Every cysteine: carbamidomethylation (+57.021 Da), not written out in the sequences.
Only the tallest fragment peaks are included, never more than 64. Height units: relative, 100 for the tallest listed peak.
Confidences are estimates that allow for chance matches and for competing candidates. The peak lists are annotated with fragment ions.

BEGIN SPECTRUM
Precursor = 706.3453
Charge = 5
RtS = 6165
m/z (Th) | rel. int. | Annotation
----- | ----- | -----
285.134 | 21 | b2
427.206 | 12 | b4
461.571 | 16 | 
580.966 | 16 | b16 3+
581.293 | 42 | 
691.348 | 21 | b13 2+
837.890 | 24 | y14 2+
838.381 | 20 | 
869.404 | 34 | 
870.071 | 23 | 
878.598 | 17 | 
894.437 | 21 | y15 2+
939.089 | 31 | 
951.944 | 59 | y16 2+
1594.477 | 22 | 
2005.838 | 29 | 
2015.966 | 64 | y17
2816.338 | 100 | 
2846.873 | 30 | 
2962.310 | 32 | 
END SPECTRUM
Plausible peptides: {"HFAATGKPLFSSHMIDLSEESLHENIEICSK": "60%"}
Measured neutral mass: 3526.690 Da

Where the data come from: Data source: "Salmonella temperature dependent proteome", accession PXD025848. Species of origin: Salmonella enterica subsp. enterica serovar Typhimurium str. 14028S. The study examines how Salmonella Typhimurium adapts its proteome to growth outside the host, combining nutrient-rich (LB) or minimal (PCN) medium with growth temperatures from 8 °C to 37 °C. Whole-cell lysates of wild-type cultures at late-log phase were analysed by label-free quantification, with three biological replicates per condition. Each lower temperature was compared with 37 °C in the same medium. Sample conditions: strain: 14028s (NCTC 12023); genotype: wild type; material: whole cell lysate; treatment: growth temperature 20 °C; medium: LB medium. Digest: trypsin. The spectra were recorded on Q Exactive.